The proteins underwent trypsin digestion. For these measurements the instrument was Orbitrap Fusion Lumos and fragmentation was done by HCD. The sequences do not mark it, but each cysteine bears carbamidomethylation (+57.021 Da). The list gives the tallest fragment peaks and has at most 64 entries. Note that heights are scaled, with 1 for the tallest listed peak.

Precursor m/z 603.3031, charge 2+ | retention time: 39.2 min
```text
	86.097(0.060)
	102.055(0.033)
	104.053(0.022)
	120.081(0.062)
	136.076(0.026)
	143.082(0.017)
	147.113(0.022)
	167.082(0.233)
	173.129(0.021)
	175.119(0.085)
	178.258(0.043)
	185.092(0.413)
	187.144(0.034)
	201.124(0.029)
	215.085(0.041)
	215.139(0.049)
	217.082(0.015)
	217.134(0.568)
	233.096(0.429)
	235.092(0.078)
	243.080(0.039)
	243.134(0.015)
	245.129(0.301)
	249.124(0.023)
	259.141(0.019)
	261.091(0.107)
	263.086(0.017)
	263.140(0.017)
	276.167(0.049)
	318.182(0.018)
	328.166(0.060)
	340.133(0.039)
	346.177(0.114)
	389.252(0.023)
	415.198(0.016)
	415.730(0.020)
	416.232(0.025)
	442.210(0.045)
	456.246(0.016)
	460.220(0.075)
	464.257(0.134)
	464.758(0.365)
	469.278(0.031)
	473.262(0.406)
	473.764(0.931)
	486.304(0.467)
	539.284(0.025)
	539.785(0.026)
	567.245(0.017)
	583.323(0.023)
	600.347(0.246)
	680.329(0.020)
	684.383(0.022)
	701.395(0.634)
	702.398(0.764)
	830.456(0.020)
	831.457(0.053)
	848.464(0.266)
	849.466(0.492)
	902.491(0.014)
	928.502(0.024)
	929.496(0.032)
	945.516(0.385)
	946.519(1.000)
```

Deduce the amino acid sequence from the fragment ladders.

A neutral mass of 1204.592 Da follows from the precursor at m/z 603.3031 with charge 2+.

y ladder as read from the C-terminus, with water plus a proton (19.018) as the base:
y1 175.119: +156.101 = R
y2 276.167: +101.048 = T
y3 389.252: +113.085 = L/I
y4 486.304: +97.052 = P
y5 600.347: +114.043 = N
y6 701.395: +101.048 = T
y7 848.464: +147.069 = F
y8 945.516: +97.052 = P
From the last y ion to the whole peptide (MH+): 260.08 = possibly E + M

From these steps alone: [gap 260.08]PFTNPLTR. L stands for leucine or isoleucine, which have the same mass.

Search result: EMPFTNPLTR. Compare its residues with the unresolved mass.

260.08 = EM (calculated 260.083)
Its calculated mass is 1204.591 Da, and the precursor gives 1204.592.

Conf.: 99%
Annotated peaks: 86.097 imm L/I, 102.055 a1, 104.053 imm M, 120.081 imm F, 175.119 y1, 233.096 a2, 243.080 b2-H2O, 259.141 y2-NH3, 261.091 b2, 276.167 y2, 328.166 internal PFT-H2O, 340.133 b3-H2O, 346.177 internal PFT, 389.252 y3, 415.730 y7-H2O++, 460.220 internal PFTN, 464.257 y8-H2O++, 469.278 y4-NH3, 473.262 y8++, 486.304 y4, 583.323 y5-NH3, 600.347 y5, 701.395 y6, 830.456 y7-H2O, 848.464 y7, 945.516 y8